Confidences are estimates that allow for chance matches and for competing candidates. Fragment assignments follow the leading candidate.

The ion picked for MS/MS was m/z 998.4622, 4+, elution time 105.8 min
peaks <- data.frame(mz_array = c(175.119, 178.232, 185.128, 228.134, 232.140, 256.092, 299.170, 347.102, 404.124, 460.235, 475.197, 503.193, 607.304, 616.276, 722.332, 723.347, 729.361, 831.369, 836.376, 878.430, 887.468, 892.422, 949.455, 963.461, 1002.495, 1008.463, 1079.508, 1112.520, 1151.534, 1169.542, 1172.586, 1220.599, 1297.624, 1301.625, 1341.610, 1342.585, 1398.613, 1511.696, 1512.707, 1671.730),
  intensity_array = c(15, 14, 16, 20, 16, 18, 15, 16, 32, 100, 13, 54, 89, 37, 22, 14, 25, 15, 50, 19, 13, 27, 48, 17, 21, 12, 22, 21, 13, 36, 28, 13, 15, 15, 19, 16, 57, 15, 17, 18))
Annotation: y1+ +R = 175.119, y2+ +G = 232.140, y4+ +PM = 460.235, y5+ +F = 607.304, y6+ +D = 722.332, y7+ +N = 836.376, y8+ +I = 949.455, y9+ +Y = 1112.520, y10+ +G = 1169.542, y13+ +GGN[+0.9840] = 1398.613, y14+ +L = 1511.696, y15+ +C[+57.0215] = 1671.730, b3+ +DC[+57.0215]A = 347.102, b4+ +G = 404.124, b5+ +V = 503.193, b6+ +I = 616.276, b7+ +L = 729.361, b8+ +Y = 892.422, b9+ +A = 963.461, y10-H2O+ = 1151.534, a5+ = 475.197, int AL = 185.128, int QV = 228.134, int QVA = 299.170, y14+ M+1 = 1512.707
Best candidate: DC[+57.0215]AGVILYAAEC[+57.0215]ATQVALDGIQC[+57.0215]LGGN[+0.9840]GYINDFPMGR
Confidence: 0.95
Modifications: carbamidomethylation on C2, carbamidomethylation on C12, carbamidomethylation on C23 and deamidation on N27
Formula: C170H264N46O57S4
Explained intensity: 76%
Source protein: Isovaleryl-CoA dehydrogenase, mitochondrial (Ivd, Q9JHI5)
Location: 357-393
Organism: Mus musculus

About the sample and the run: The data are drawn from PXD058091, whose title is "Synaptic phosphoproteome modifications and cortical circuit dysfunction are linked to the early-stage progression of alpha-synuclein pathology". Organism: Mus musculus. Peptides were produced with trypsin as the protease. MS/MS on Orbitrap Fusion Lumos, fragmentation by HCD.